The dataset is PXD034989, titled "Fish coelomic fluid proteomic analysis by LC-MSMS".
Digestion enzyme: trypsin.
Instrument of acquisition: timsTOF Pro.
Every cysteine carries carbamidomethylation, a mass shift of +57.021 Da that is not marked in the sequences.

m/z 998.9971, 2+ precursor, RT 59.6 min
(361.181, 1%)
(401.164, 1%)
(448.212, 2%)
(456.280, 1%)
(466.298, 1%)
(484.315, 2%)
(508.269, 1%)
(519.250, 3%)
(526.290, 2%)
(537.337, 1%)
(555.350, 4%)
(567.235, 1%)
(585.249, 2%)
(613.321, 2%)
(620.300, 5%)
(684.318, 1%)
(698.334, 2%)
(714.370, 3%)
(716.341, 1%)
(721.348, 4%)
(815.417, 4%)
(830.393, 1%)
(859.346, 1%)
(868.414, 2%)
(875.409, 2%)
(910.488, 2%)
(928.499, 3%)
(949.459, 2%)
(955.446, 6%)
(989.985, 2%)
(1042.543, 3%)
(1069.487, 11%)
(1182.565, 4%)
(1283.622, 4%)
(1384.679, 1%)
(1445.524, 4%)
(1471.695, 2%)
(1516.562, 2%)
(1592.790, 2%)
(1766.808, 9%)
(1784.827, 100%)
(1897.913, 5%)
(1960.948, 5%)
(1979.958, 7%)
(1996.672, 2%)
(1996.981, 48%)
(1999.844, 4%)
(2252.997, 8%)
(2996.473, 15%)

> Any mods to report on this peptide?
No reportable modification.

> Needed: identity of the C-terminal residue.
Arginine, i.e. R.

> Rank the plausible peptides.
VLPSESTTLNSFTTASADR, 99%

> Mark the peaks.
y3 (361.181) | internal-PSES (401.164) | y4 (448.212) | b5-H2O (508.269) | y5 (519.250) | b5 (526.290) | b6 (613.321) | y6 (620.300) | y13-NH3++ (684.318) | b7 (714.370) | y7 (721.348) | b8 (815.417) | y8 (868.414) | b9-H2O (910.488) | b9 (928.499) | y18++ (949.459) | y9 (955.446) | parent-H2O++ (989.985) | b10 (1042.543) | y10 (1069.487) | y11 (1182.565) | y12 (1283.622) | y13 (1384.679) | y14 (1471.695) | y17-H2O (1766.808) | y17 (1784.827) | y18 (1897.913) | parent (1996.981)